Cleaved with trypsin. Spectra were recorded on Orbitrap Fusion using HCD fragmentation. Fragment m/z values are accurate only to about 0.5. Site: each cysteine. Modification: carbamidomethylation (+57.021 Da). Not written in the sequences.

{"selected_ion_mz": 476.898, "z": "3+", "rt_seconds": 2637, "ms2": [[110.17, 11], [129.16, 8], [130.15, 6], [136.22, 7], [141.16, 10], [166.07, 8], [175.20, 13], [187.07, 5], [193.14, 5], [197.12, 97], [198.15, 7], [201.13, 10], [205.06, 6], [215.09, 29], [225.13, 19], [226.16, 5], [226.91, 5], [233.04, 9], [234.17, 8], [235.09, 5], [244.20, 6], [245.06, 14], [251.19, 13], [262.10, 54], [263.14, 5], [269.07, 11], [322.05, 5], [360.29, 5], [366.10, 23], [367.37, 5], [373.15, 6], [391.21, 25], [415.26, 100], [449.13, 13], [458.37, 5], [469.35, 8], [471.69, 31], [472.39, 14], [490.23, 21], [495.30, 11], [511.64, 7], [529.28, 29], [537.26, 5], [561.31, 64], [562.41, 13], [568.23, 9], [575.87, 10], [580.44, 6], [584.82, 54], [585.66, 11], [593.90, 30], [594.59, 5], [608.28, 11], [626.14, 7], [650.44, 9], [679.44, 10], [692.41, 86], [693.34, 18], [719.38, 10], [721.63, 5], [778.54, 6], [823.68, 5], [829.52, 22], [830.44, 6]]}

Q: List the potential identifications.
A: ELEDIHMAVESR
Chance of being right: 99%

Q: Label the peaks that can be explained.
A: 110.17 -> immonium H, 175.20 -> y(1)+, 215.09 -> a(2)+, 225.13 -> b(2)-H2O+, 245.06 -> y(2)-NH3+, 262.10 -> y(2)+, 373.15 -> y(3)-H2O+, 391.21 -> y(3)+, 415.26 -> y(7)++, 471.69 -> y(8)++, 490.23 -> y(4)+, 529.28 -> y(9)++, 561.31 -> y(5)+, 562.41 -> y(5)+ isotope, 593.90 -> y(10)++, 650.44 -> y(11)++, 692.41 -> y(6)+, 693.34 -> y(6)+ isotope, 719.38 -> b(6)-H2O+, 829.52 -> y(7)+, 830.44 -> y(7)+ isotope

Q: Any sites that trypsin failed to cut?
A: No.

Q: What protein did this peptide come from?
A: Argininosuccinate lyase (argH, A9W714), residues 81 to 92.